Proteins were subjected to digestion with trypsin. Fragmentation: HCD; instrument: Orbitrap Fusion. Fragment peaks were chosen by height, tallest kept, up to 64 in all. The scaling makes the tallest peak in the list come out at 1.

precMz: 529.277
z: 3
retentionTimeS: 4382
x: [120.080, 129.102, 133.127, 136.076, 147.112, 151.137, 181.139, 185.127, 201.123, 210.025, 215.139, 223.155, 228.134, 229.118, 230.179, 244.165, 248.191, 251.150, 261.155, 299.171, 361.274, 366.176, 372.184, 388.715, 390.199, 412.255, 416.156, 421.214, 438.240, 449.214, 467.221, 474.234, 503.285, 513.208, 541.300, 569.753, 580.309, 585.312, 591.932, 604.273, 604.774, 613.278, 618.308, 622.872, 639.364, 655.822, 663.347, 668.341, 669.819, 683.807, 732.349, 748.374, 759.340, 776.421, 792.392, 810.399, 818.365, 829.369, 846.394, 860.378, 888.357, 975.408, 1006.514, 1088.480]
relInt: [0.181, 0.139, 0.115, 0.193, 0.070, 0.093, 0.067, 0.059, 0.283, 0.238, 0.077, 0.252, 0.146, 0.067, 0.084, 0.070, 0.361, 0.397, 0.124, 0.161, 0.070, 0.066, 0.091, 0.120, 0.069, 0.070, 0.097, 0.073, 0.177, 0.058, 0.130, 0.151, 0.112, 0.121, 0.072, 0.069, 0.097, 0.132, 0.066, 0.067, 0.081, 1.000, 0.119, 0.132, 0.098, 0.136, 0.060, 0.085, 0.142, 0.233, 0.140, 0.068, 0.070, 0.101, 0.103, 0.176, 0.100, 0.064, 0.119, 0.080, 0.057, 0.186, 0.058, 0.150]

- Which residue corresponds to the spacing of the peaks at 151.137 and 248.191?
  Spacing 97.054 -> proline (P), residue mass 97.053.

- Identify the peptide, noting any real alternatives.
  HLDTLTEHYDIPK[+4.0251] (confidence 99%)

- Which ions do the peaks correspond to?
  613.278 → b10++
251.150 → b2
248.191 → y2
201.123 → int. LD-CO
223.155 → a2
136.076 → Imm-Y
810.399 → b7
474.234 → b8++
669.819 → b11++
467.221 → b4
388.715 → y6++
133.127 → y1-H2O
792.392 → b7-H2O
776.421 → y6
639.364 → y5
416.156 → int. HYD
580.309 → b5
151.137 → y1
668.341 → y11++
230.179 → y2-H2O
604.774 → b10-H2O++ isotope
215.139 → int. TL
361.274 → y3
181.139 → y3++
229.118 → int. LD
604.273 → b10-H2O++
366.176 → b3
663.347 → b6-H2O
449.214 → b4-H2O
1006.514 → y8

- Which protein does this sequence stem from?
  Protein FAM32A (FAM32A, Q9Y421), residues 95 to 107.

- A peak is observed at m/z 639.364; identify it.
  m/z 639.364 corresponds to y5, i.e. the last 5 residues (YDIPK), charge 1+.

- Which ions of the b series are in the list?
  b2, b3, b4, b5, b7, b8, b10 and b11.

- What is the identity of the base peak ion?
  Peak m/z 613.278 -> b10++: the first 10 residues (HLDTLTEHYD), charge 2+.